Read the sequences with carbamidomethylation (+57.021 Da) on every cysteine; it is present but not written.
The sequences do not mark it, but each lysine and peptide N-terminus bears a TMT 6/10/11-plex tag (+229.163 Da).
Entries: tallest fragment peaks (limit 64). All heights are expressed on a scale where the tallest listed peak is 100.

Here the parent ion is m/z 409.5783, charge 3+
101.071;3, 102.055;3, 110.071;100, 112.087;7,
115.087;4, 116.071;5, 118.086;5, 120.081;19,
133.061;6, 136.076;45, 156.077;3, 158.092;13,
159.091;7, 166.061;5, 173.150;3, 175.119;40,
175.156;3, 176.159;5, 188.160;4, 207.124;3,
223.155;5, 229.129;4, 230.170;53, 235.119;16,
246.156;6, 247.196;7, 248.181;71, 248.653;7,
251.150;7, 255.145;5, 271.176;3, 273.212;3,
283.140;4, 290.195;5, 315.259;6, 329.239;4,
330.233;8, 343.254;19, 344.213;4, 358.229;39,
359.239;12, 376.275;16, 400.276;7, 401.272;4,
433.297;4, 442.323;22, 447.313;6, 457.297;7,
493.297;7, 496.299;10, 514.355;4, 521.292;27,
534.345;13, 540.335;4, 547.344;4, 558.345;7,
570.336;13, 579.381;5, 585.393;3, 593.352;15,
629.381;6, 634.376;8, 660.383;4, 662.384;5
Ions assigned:
y1 175.119
y2 246.156
y3 359.239
y4 496.299
y4^2 248.653
y5 593.352
b1 358.229
b2 521.292
b3 634.376
y1-NH3 158.092
y2-NH3 229.129
a1 330.233
a2 493.297
internal PH-CO 207.124
internal HL-CO 223.155
internal PH 235.119
internal HL 251.150
immonium Q 101.071
immonium H 110.071
immonium R-NH3 112.087
immonium Y 136.076
tag ion 230.170
Peptide call: QYLPHLAR [0.99]
Elemental formula: C54[13C]4H92N15[15N]O13
Explained intensity: 56%
Bond coverage: 7 of 7
Protein match: Surfeit locus protein 4 (SURF4, A0A669F2X4)
Location: 25-32
Species: Oreochromis niloticus
Observed mass: 1225.713 Da
Residues whose order the peaks leave open: none

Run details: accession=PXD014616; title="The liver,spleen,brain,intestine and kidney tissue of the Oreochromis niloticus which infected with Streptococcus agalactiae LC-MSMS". The sample was sourced from Oreochromis niloticus niloticus. Sample conditions: fraction: 10. The proteins had been digested by trypsin. MS2 spectra: HCD, acquired on Q Exactive.